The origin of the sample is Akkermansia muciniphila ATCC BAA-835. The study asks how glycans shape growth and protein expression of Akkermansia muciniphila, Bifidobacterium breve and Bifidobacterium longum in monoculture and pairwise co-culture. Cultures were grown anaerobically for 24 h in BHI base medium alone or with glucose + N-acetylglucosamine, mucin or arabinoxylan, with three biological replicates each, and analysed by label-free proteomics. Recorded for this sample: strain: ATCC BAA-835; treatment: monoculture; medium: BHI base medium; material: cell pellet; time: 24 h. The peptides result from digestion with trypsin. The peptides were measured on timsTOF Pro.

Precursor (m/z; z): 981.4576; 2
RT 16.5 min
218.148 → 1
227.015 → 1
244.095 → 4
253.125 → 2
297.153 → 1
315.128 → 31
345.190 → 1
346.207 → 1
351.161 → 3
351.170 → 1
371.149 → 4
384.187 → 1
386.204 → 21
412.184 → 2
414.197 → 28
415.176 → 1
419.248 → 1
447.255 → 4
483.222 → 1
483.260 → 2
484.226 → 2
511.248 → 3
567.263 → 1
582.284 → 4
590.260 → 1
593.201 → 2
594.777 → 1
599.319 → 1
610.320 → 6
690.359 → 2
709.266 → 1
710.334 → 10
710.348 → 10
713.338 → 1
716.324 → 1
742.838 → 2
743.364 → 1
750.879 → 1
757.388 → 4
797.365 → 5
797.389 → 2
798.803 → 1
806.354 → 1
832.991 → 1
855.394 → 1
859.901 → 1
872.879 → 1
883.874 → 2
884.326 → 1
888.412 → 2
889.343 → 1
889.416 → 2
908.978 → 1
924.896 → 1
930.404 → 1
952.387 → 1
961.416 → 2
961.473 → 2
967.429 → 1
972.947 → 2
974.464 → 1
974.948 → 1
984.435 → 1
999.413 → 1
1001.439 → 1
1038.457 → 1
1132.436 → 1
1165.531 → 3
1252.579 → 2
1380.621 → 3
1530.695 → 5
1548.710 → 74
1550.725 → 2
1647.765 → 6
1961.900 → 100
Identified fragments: 218.148 y2 | 297.153 int(PAQ) | 315.128 b3 | 346.207 y4 | 384.187 int(PAQS) | 386.204 a4 | 412.184 int(FYT) | 414.197 b4 | 447.255 y5 | 511.248 b5 | 582.284 b6 | 610.320 y6 | 710.348 b7 | 757.388 y7 | 797.389 b8 | 888.412 y17^2+ | 961.473 y9 | 972.947 prec-NH3^2+ | 1001.439 b10 | 1165.531 y11 | 1252.579 y12 | 1380.621 y13 | 1530.695 y15-H2O | 1548.710 y15 | 1647.765 y16 | 1961.900 prec
Best match: ADQVPAQSGM[Oxidation]GFFYTGAAK
Conf.: 99%
PTMs: oxidation on M10; Elemental formula: C87H128N22O28S; Error: +0.9 ppm; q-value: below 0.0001; Measured neutral mass: 1960.901 Da; Order taken from the database: A1-D2, G9-M10, G11-F12, G16-A17, A18-K19